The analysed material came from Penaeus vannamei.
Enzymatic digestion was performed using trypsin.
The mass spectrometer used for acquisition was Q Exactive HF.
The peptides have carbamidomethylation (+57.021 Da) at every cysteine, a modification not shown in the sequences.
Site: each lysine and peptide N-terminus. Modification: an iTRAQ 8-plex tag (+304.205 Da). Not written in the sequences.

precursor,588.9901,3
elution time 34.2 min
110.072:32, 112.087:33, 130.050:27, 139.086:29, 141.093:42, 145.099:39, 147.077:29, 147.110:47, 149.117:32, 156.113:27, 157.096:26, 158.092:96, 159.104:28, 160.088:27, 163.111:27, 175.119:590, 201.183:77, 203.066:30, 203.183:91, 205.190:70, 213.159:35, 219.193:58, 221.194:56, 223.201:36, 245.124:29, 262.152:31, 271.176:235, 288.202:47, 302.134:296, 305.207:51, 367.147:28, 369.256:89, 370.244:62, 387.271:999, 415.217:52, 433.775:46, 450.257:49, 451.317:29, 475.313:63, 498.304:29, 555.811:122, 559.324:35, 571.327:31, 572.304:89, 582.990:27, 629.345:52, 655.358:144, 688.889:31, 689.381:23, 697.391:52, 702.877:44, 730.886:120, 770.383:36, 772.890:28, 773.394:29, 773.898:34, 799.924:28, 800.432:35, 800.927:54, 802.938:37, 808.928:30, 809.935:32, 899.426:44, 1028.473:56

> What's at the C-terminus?
R (arginine).

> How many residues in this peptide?
9 residues in total.

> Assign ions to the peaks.
112.087: immonium R-NH3
158.092: y1-NH3
175.119: y1
245.124: y2-NH3
262.152: y2
369.256: b1++
433.775: b2++
498.304: b3++
555.811: b4++
582.990: prec-H2O+++
629.345: b5++
655.358: y5
702.877: b6++
770.383: y6
899.426: y7
1028.473: y8

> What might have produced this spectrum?
KEEDFFVSR
Match confidence: highly likely

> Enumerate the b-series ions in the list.
b1, b2, b3, b4, b5 and b6.